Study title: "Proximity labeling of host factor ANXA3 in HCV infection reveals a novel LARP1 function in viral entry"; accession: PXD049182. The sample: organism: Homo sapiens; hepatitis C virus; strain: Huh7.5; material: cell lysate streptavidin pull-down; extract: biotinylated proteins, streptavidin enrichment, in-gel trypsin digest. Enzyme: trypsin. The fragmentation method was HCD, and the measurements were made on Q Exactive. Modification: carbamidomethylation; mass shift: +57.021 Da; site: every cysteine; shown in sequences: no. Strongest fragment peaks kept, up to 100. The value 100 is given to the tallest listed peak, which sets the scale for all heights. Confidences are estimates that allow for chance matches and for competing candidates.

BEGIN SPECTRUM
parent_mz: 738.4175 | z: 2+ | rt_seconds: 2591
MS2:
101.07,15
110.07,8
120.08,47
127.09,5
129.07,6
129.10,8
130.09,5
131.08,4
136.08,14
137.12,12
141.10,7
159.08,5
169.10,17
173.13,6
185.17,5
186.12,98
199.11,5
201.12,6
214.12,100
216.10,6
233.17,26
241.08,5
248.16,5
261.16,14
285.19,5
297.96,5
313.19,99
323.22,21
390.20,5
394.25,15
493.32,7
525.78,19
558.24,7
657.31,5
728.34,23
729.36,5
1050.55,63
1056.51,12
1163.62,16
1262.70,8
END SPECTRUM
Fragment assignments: 323.22 = y3 +PAK(+8); 394.25 = y4 +A; 493.32 = y5 +V; 1050.55 = y10; 525.78 = y10++; 214.12 = b2 +NV; 313.19 = b3 +V; 137.12 = y1-H2O; 186.12 = a2; 285.19 = a3; 141.10 = int(AP-CO); 169.10 = int(AP); 199.11 = int(PT); 558.24 = int(PTETE); 657.31 = int(PTETEV)
Proposed peptide: NVVLPTETEVAPAK(+8)
Conf.: high, 90%
Alternative assignments: none
Elemental formula: C59[13C]6H110N14[15N]2O22
Calculated monoisotopic mass: 1474.8123 Da
Mass error: +5.5 ppm
Protein: Microtubule-associated protein 4 (MAP4, P27816)
Neutral mass: 1474.820 Da